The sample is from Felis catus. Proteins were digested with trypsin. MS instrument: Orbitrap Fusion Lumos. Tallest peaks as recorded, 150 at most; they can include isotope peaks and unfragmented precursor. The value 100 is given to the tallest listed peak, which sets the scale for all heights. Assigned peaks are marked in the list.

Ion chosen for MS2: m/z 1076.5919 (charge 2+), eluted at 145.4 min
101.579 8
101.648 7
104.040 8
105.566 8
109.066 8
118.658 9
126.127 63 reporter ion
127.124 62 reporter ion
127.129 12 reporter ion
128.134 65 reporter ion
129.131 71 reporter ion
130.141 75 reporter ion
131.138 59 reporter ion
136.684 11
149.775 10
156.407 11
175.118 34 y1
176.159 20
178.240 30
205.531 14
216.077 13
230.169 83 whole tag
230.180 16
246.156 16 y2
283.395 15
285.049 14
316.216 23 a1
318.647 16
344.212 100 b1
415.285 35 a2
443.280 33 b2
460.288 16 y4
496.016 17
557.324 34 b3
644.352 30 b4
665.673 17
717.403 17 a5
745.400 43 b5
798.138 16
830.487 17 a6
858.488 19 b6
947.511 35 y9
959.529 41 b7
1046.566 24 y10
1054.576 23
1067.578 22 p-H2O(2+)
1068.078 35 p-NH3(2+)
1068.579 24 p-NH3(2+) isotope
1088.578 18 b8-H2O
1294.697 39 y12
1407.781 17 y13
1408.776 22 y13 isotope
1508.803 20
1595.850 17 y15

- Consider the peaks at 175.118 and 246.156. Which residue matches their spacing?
  The two peaks differ by 71.038; this matches alanine (A), residue mass 71.037.

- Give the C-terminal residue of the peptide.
  Arginine, R.

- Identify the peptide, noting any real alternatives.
  (+229.16)-NVNSTLTFVTLSGELTAR
How sure: 0.99
Not ruled out: none

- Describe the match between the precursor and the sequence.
  Error in ppm: -2.1 (calculated m/z 1076.5942).

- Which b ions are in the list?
  b1, b2, b3, b4, b5, b6 and b7.

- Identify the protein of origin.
  Phenazine biosynthesis like protein domain containing (PBLD, A0ABI7ZBV2), residues 96 to 113.

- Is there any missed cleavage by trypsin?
  Missed sites: 0.